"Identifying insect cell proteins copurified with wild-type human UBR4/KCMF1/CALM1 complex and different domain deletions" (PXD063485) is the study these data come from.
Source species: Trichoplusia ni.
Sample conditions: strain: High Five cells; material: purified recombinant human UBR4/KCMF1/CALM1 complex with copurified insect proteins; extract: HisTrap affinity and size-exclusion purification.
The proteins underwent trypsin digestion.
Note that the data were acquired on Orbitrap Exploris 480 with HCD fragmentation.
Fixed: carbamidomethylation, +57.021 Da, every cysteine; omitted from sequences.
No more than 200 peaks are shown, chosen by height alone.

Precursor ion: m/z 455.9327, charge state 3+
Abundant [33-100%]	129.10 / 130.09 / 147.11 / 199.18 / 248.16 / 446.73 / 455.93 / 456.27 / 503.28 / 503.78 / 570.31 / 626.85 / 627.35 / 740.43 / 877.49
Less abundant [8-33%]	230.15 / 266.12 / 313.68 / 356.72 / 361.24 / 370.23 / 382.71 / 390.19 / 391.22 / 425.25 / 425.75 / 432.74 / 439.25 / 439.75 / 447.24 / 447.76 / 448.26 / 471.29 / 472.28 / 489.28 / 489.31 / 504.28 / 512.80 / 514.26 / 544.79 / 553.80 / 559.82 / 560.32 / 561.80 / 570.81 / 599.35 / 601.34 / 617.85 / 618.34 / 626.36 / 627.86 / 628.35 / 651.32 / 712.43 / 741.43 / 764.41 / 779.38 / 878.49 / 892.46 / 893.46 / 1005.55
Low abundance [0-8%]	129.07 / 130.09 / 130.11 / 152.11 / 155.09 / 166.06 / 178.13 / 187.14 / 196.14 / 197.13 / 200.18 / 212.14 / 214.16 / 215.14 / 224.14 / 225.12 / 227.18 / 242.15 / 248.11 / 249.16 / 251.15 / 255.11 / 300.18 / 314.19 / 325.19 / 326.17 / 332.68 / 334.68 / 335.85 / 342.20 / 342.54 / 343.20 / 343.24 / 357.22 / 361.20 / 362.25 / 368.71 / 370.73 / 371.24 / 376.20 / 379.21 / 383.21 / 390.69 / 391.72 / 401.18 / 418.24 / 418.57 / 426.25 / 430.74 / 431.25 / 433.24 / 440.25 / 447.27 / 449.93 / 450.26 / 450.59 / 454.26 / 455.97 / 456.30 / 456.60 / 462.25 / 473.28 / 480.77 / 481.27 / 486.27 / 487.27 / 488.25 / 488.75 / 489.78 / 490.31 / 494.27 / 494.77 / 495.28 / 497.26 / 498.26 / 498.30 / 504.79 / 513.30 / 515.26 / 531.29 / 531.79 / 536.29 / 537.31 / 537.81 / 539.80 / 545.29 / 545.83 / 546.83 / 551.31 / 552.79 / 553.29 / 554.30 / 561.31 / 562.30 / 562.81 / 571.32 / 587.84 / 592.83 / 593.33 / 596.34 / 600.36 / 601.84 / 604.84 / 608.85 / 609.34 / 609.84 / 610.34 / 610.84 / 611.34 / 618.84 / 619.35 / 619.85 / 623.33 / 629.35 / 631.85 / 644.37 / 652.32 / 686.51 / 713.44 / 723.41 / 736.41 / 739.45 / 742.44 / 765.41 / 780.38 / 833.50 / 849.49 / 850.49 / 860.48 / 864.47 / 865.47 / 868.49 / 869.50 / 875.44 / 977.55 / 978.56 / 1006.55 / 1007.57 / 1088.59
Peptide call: LLDREIHQLTK (very high, 99%)
PTMs: none
Monoisotopic mass: 1364.7776 Da
Precursor error: -1.0 ppm
Protein: Zinc finger SWIM domain-containing protein 8-like (LOC113500792, A0A7E5WA18)
Species: Trichoplusia ni
Precursor neutral mass: 1364.776 Da
Order taken from the database: none
Fragment ions:
| m/z | ion |
|---|---|
| 129.10 | y1-H2O |
| 130.09 | y1-NH3 |
| 130.11 | y1-H2O isotope |
| 147.11 | y1 |
| 187.14 | internal LT-CO |
| 197.13 | internal LT-H2O |
| 199.18 | a2 |
| 200.18 | a2 isotope |
| 214.16 | internal QL-CO |
| 215.14 | internal LT |
| 227.18 | b2 |
| 230.15 | y2-H2O |
| 242.15 | internal QL |
| 248.16 | y2 |
| 249.16 | y2 isotope |
| 251.15 | internal IH |
| 266.12 | internal HQ |
| 313.68 | y5^2 |
| 314.19 | y5^2 isotope |
| 325.19 | internal QLT-H2O |
| 342.20 | b3 |
| 343.20 | internal QLT |
| 343.24 | y3-H2O |
| 361.24 | y3 |
| 362.25 | y3 isotope |
| 370.23 | y6^2 |
| 370.73 | y6^2 isotope |
| 379.21 | internal IHQ |
| 401.18 | internal DRE |
| 418.24 | y10^3 |
| 418.57 | y10^3 isotope |
| 439.25 | b7^2 |
| 439.75 | b7^2 isotope |
| 440.25 | b7^2 2nd isotope |
| 449.93 | p-H2O^3 |
| 450.26 | p-NH3^3 |
| 450.59 | p-NH3^3 isotope |
| 455.93 | p^3 |
| 456.27 | p^3 isotope |
| 456.60 | p^3 2nd isotope |
| 471.29 | y4-H2O |
| 472.28 | y4-NH3 |
| 473.28 | y4-NH3 isotope |
| 489.31 | y4 |
| 490.31 | y4 isotope |
| 494.27 | b8-H2O^2 |
| 498.30 | b4 |
| 503.28 | b8^2 |
| 503.78 | b8^2 isotope |
| 504.28 | b8^2 2nd isotope |
| 504.79 | b8^2 3rd isotope |
| 512.80 | y8^2 |
| 513.30 | y8^2 isotope |
| 514.26 | internal LDRE |
| 515.26 | internal LDRE isotope |
| 551.31 | b9-NH3^2 |
| 559.82 | b9^2 |
| 560.32 | b9^2 isotope |
| 561.31 | y9-H2O^2 |
| 561.80 | y9-NH3^2 |
| 562.30 | y9-NH3^2 isotope |
| 562.81 | y9-NH3^2 2nd isotope |
| 570.31 | y9^2 |
| 570.81 | y9^2 isotope |
| 571.32 | y9^2 2nd isotope |
| 599.35 | a5 |
| 600.36 | a5 isotope |
| 601.34 | b10-H2O^2 |
| 601.84 | b10-H2O^2 isotope |
| 609.34 | b5-H2O |
| 610.34 | b5-H2O isotope |
| 617.85 | y10-H2O^2 |
| 618.34 | y10-NH3^2 |
| 618.84 | y10-NH3^2 isotope |
| 619.35 | y10-NH3^2 2nd isotope |
| 619.85 | y10-NH3^2 3rd isotope |
| 626.36 | y5 |
| 626.85 | y10^2 |
| 627.35 | b5 |
| 628.35 | b5 isotope |
| 629.35 | b5 2nd isotope |
| 712.43 | a6 |
| 713.44 | a6 isotope |
| 739.45 | y6 |
| 740.43 | b6 |
| 741.43 | b6 isotope |
| 742.44 | b6 2nd isotope |
| 849.49 | a7 |
| 850.49 | a7 isotope |
| 868.49 | y7 |
| 877.49 | b7 |
| 878.49 | b7 isotope |
| 977.55 | a8 |
| 978.56 | a8 isotope |
| 1005.55 | b8 |
| 1006.55 | b8 isotope |